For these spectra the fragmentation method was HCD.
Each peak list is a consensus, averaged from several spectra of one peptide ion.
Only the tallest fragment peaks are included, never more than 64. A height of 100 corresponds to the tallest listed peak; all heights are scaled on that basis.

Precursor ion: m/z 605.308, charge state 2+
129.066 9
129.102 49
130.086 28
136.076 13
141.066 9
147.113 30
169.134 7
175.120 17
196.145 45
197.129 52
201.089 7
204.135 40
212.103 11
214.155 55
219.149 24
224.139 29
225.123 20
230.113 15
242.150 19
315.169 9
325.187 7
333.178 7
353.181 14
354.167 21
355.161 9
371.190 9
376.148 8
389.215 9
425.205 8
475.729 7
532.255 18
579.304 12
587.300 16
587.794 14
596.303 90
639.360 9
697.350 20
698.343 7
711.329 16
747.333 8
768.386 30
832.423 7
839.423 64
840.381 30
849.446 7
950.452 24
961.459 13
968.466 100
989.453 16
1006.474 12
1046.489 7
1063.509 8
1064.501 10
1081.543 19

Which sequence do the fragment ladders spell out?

The neutral mass is 1208.601 Da for the 2+ precursor at m/z 605.308.

Take water plus a proton (19.018) as the start and read the y series from the C-terminus:
y1 147.113: +128.095 = K
y2 204.135: +57.022 = G
y3 355.161: +151.026 = E(+21.98)
y5 596.303: +241.142 = a mass that would fit L/I + Q
y6 697.350: +101.047 = T
y7 768.386: +71.036 = A
y8 839.423: +71.037 = A
y9 968.466: +129.043 = E
y10 1081.543: +113.077 = L/I
Gap between the last y ion and the whole peptide (MH+): 128.07 = Q

b ladder as read from the N-terminus, with a proton (1.007) as the base:
b2 242.150: +241.143 = a mass that would fit L/I + Q
b3 371.190: +129.040 = E
b? 1006.474: +635.284 = unidentified residues
b? 1063.509: +57.035 = G
Spacing between the final b ion and MH+ minus water: 128.09 = K

Sequence with mass gaps: QLEAAT<gap 241.142>E[+21.9819]GK. Each L may be isoleucine.

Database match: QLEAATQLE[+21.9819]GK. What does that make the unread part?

241.142 = QL (calculated 241.143)
The whole peptide comes to 1208.601 Da, against 1208.601 measured.

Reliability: near certain, 99%
Annotated peaks:
| m/z | ion |
|---|---|
| 129.102 | y1-H2O+ |
| 130.086 | y1-NH3+ |
| 147.113 | y1+ |
| 201.089 | internal EA |
| 204.135 | y2+ |
| 212.103 | internal TQ-H2O |
| 214.155 | a2+ |
| 224.139 | b2-H2O+ |
| 225.123 | b2-NH3+ |
| 230.113 | internal TQ |
| 242.150 | b2+ |
| 353.181 | b3-H2O+ |
| 354.167 | b3-NH3+ |
| 355.161 | y3+ |
| 371.190 | b3+ |
| 425.205 | b4-NH3+ |
| 475.729 | y9-H2O++ |
| 596.303 | y5+ |
| 697.350 | y6+ |
| 698.343 | y6+ M+1 |
| 768.386 | y7+ |
| 839.423 | y8+ |
| 950.452 | y9-H2O+ |
| 968.466 | y9+ |
| 989.453 | b9-NH3+ |
| 1006.474 | b9+ |
| 1046.489 | b10-NH3+ |
| 1063.509 | b10+ |
| 1081.543 | y10+ |